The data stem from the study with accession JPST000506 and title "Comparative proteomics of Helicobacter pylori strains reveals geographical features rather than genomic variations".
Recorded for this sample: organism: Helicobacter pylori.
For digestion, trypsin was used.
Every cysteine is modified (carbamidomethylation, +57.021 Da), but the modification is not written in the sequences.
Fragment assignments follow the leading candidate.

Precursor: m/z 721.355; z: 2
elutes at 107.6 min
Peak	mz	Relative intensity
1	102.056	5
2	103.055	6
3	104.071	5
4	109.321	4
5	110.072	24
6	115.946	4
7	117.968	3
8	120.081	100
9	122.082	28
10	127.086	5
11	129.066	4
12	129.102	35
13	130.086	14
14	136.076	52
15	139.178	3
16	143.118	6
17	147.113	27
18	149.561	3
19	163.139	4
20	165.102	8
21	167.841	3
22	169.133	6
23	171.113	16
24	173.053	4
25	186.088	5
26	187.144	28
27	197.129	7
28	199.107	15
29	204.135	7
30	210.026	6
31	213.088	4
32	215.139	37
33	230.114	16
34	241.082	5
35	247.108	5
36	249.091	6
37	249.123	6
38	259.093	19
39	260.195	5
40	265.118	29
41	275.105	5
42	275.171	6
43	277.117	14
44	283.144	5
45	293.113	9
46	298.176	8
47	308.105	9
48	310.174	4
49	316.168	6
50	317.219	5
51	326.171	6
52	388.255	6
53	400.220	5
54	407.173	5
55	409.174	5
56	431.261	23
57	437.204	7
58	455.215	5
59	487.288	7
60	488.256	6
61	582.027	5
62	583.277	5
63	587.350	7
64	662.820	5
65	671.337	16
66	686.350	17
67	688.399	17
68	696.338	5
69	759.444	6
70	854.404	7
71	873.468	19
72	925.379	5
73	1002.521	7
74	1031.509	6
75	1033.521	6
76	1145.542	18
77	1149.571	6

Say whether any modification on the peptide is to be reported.
No.

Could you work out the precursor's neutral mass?
Taking the proton mass 1.00728 off the m/z and then multiplying by 2 gives 1440.695 Da.

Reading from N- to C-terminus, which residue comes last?
That is lysine (K).

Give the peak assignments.
120.081 is Imm-F, 136.076 is Imm-Y, 129.102 is y1-18, 265.118 is a2, 147.113 is y1, 688.399 is y7, 130.086 is y1-17, 293.113 is b2, 587.350 is y6, 1002.521 is y10, 275.171 is y3, 388.255 is y4, 759.444 is y8, 102.056 is a1, 275.105 is b2-18

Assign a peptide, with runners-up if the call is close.
EYFENATAQIGAK (0.99)

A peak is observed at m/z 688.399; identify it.
m/z 688.399 represents y7, namely the last 7 residues (TAQIGAK), charge 1+.

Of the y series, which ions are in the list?
y1, y3, y4, y6, y7, y8 and y10.